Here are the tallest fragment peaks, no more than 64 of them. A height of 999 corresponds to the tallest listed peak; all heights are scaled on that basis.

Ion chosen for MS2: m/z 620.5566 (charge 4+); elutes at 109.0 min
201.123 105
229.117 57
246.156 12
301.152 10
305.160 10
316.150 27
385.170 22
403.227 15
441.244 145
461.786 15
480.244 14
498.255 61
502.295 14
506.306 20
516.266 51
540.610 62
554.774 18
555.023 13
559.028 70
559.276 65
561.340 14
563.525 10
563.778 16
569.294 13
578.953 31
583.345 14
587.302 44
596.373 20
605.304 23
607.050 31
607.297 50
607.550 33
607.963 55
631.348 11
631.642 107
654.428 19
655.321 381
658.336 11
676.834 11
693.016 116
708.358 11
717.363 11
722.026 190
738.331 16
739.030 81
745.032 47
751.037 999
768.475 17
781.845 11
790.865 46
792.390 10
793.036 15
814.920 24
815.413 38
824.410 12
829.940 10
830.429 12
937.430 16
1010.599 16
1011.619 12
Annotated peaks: 403.227 = y3 +LDR, 502.295 = y4 +V, 441.244 = y7 2+ +LHE, 540.610 = y13 3+, 578.953 = y14 3+ +D, 607.963 = y15 3+ +S, 631.642 = y16 3+ +A, 655.321 = y17 3+ +A, 693.016 = y18 3+ +L, 722.026 = y19 3+ +S, 751.037 = y20 3+ +S, 563.525 = y20 4+, 229.117 = b2 +DL, 316.150 = b3 +S, 516.266 = b5 +SL, 587.302 = b6 +A, 658.336 = b7 +A, 676.834 = b13 2+, 385.170 = b4-H2O, 498.255 = b5-H2O, 569.294 = b6-H2O, 790.865 = b15-H2O 2+, 201.123 = a2, 563.778 = y20 4+ isotope
First choice: DLSSLAASDLHELMN(+0.98)LHEVLDR
Reliability: 0.90
Modifications: deamidation on N15
Elemental formula: C105H171N29O38S
Theoretical neutral mass: 2478.2061 Da
Precursor mass error: -3.5 ppm
Matched intensity: 76%
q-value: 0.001
Measured neutral mass: 2478.197 Da
Order not shown by the fragments: D1-L2, L10-L13, M14-N15, L16-E18, L20-R22

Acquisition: Enzymatic digestion was performed using trypsin. Acquisition: CID on LTQ Orbitrap Velos.